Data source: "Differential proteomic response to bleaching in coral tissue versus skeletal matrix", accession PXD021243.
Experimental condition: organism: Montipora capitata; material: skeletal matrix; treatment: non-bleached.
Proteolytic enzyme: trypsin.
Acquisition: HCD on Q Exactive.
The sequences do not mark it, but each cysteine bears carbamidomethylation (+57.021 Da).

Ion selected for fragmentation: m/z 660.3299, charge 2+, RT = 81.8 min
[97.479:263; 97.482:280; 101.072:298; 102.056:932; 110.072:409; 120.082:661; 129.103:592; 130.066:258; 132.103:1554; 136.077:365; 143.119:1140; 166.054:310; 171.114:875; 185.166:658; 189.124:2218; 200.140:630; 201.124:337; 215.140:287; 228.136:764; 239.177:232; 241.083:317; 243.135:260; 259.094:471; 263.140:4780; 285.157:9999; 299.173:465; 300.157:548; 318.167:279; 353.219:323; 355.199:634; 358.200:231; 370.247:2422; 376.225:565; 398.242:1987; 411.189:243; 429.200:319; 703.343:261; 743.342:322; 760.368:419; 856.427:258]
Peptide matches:
  VINDNFGIEEGL | very likely, 90%
PTMs: none; Precursor error: +3.6 ppm; Termini: one end was not made by the enzyme; Order not fixed by the main ion series: V1-F6, I8-E9
Peak annotations: y2 (189.124), y1 (132.103), Imm-E (102.056), y2-18 (171.114), Imm-F (120.082), a2 (185.166), y3-18 (300.157), b7 (760.368), b7-17 (743.342), y4-18 (429.200), y3 (318.167), b6 (703.343), b8-17 (856.427)